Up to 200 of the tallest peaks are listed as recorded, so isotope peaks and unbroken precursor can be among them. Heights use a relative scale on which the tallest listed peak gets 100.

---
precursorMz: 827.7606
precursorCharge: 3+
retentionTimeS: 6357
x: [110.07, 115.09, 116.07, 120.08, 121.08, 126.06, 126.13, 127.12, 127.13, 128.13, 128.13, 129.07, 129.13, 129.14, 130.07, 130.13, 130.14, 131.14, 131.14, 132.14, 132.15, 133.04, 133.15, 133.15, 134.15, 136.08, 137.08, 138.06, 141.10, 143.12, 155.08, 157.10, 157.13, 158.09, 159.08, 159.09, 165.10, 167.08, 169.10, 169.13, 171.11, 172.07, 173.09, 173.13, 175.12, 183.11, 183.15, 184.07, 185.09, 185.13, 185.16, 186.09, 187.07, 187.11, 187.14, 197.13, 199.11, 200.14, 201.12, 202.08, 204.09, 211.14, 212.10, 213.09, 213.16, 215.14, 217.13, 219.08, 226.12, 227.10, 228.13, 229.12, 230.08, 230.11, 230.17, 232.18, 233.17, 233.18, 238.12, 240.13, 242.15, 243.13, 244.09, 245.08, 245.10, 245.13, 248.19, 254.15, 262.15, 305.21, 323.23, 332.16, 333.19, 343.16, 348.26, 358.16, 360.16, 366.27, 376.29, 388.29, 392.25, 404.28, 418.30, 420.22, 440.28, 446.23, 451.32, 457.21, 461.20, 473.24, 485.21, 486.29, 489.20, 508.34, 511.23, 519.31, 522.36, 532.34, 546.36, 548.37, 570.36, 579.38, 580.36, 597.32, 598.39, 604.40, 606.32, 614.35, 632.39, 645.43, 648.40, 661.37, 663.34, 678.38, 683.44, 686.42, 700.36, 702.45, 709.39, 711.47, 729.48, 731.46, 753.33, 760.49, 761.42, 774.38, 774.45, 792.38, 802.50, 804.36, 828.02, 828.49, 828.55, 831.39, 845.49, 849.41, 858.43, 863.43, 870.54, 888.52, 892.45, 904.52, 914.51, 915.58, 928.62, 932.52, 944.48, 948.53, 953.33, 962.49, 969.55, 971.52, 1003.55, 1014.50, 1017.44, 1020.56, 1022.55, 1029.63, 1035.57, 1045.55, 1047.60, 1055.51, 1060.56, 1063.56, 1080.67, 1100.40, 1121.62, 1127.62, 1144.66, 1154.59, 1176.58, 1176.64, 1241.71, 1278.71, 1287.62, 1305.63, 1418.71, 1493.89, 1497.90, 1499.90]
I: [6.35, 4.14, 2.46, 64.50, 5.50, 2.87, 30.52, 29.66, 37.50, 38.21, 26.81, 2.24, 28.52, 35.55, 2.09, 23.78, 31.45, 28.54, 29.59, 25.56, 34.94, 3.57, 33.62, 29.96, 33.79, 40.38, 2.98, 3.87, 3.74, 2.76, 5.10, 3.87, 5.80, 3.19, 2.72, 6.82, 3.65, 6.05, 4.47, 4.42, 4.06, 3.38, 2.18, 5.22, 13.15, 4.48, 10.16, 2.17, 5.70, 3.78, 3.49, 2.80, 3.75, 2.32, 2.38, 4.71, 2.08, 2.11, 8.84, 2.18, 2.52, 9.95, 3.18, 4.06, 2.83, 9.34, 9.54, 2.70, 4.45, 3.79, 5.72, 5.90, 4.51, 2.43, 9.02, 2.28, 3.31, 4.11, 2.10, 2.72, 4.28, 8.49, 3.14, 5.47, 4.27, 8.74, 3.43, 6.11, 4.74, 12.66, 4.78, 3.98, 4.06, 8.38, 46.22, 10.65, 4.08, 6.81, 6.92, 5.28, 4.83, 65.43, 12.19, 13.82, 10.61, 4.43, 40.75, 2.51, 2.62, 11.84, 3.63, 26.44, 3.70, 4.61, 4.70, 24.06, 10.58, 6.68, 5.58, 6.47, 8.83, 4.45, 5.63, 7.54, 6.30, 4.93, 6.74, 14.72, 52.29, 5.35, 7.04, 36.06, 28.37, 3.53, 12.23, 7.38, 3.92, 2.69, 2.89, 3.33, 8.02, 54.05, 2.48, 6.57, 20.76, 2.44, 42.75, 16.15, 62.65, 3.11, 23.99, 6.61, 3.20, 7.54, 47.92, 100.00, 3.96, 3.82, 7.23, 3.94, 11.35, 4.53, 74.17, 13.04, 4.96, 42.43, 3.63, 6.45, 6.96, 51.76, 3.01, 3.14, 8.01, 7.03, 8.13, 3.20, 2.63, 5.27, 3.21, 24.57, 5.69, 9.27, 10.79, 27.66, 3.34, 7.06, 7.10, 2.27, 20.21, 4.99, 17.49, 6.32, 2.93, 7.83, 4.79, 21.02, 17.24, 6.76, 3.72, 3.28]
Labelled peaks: 175.12 = y1, 262.15 = y2, 333.19 = y3, 420.22 = y4, 606.32 = y6, 663.34 = y7, 792.38 = y8, 849.41 = y9, 962.49 = y10, 1176.58 = y12, 1305.63 = y13, 1418.71 = y14, 404.28 = b1, 661.37 = b3, 774.45 = b4, 845.49 = b5, 932.52 = b6, 1063.56 = b7, 1176.64 = b8, 158.09 = y1-NH3, 774.38 = y8-H2O, 831.39 = y9-H2O, 944.48 = y10-H2O, 473.24 = y10-NH3 2+, 1287.62 = y13-H2O, 914.51 = b6-H2O, 1045.55 = b7-H2O, 376.29 = a1, 1035.57 = a7, 143.12 = internal-LG-CO, 157.13 = internal-LA-CO, 159.08 = internal-AS, 169.10 = internal-SV-H2O, 171.11 = internal-LG, 185.13 = internal-LA, 185.16 = internal-VL-CO, 187.07 = internal-GE, 187.11 = internal-SV, 213.16 = internal-VL, 215.14 = internal-IE-CO, 219.08 = internal-SM, 243.13 = internal-IE, 244.09 = internal-GEG, 245.08 = internal-ED, 332.16 = internal-SMI, 358.16 = internal-IED, 461.20 = internal-SMIE, 489.20 = internal-MIED, 133.04 = immonium C(cam), 305.21 = intact tag, 126.13 = tag reporter, 127.12 = tag reporter, 127.13 = tag reporter, 128.13 = tag reporter, 128.13 = tag reporter, 129.13 = tag reporter, 129.14 = tag reporter, 130.13 = tag reporter, 130.14 = tag reporter, 131.14 = tag reporter, 131.14 = tag reporter, 132.14 = tag reporter, 132.15 = tag reporter, 133.15 = tag reporter, 133.15 = tag reporter, 134.15 = tag reporter
Proposed sequence: (tmtpro)-VPC(cam)LASMIEDVLGEGSVSASR
How sure: 99%
Modified residues: a TMTpro tag on the N-terminus and carbamidomethylation on C3; Intensity explained: 54%; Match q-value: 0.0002; Organism: Rattus norvegicus; Precursor neutral mass: 2480.260 Da

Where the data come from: Sample from Rattus norvegicus. The enzyme used for digestion was trypsin. The mass spectrometer was Q Exactive HF.